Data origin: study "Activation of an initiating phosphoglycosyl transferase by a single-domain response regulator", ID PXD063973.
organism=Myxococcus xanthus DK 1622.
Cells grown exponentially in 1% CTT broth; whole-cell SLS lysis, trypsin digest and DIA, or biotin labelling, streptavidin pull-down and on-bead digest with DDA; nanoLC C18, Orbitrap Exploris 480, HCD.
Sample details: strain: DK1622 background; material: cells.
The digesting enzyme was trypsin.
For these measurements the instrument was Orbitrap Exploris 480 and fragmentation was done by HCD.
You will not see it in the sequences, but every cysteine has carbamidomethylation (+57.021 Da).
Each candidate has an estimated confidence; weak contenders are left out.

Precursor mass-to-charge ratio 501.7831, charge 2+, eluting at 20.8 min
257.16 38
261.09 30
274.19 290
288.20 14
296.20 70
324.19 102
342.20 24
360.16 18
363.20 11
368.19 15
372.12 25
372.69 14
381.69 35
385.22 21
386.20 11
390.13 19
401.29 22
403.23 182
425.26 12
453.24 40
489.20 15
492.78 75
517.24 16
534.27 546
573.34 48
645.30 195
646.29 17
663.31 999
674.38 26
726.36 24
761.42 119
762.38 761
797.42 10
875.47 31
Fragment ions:
* 288.20 = y2
* 401.29 = y3
* 492.78 = prec-H2O++
* 573.34 = y5
* 674.38 = y6
* 761.42 = y7
Candidate: QISTGDILR (fairly high)
PTMs: none | Chemical formula: C42H75N13O15 | Monoisotopic mass: 1001.5506 Da | Matched intensity: 8% | Organism: Myxococcus xanthus | Termini: one end was not made by the enzyme